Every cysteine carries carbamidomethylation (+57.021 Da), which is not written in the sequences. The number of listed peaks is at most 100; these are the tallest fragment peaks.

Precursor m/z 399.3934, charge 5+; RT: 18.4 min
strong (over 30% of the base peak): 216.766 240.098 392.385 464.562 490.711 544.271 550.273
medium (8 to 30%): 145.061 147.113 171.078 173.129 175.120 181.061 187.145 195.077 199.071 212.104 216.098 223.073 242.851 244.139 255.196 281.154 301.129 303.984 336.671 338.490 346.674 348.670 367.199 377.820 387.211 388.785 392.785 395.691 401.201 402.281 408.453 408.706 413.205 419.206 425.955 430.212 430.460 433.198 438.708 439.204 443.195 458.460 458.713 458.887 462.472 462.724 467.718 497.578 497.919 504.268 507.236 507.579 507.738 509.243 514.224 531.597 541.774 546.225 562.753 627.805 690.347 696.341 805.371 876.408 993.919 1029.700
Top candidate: EQSGTVHLQHADEEREK (high, 99%)
Molecular formula: C81H129N27O32; Mass error: +0.5 ppm; Share of listed intensity explained: 31%; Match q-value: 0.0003; From protein: Nuclear pore glycoprotein p62 (NUP62, A0A3Q1M9H9); Protein's organism: Bos taurus; Precursor neutral mass: 1991.931 Da; Order not fixed by the main ion series: E1-S3, G4-T5, L8-Q9, E14-E16
Assignments: 147.113 y1, 240.098 b2-H2O, 281.154 y4++, 336.671 y5-H2O++, 338.490 y8+++, 438.708 y7++, 464.562 y11+++, 497.578 y12+++, 507.236 y8++, 544.271 y4-NH3, 550.273 y14+++, 562.753 y9-NH3++, 627.805 y10++, 690.347 y5, 696.341 y11++, 805.371 y6, 876.408 y7

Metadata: Organism of origin: Bos taurus. Sample details: material: testes parenchyma. The sample was digested using trypsin. The mass spectrometer used was Q Exactive, with HCD as the fragmentation method.